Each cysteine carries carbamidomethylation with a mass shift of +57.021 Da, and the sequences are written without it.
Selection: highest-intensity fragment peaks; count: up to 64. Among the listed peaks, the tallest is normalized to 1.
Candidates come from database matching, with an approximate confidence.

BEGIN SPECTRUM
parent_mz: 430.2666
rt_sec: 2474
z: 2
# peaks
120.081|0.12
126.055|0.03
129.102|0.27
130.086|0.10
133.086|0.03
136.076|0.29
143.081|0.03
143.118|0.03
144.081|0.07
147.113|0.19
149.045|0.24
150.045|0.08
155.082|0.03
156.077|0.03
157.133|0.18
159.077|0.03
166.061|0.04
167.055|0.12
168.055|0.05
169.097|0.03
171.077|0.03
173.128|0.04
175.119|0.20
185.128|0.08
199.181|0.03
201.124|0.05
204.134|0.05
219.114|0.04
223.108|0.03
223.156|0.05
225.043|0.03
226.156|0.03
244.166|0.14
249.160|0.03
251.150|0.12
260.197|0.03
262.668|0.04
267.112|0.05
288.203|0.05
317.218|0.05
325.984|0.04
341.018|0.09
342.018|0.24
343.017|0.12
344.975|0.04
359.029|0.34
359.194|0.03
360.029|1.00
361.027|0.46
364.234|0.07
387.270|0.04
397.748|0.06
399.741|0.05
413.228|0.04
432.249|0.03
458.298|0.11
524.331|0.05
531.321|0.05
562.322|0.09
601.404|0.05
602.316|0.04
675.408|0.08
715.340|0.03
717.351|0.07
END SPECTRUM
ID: ALISSAIGK, 90%
Molecular formula: C38H70N10O12; Calculated monoisotopic mass: 858.5175 Da; Mass error: +1.4 ppm; Observed mass: 858.519 Da; Residues whose order the peaks leave open: A1-L2, S4-A6
Annotation:
  129.102 y1-H2O
  130.086 y1-NH3
  147.113 y1
  157.133 a2
  185.128 b2
  204.134 y2
  317.218 y3
  562.322 y6
  675.408 y7

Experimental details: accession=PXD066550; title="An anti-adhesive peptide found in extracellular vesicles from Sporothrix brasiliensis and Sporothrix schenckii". This one is from Sporothrix sp. Digest: trypsin. Fragmentation: HCD; instrument: Orbitrap Exploris 480.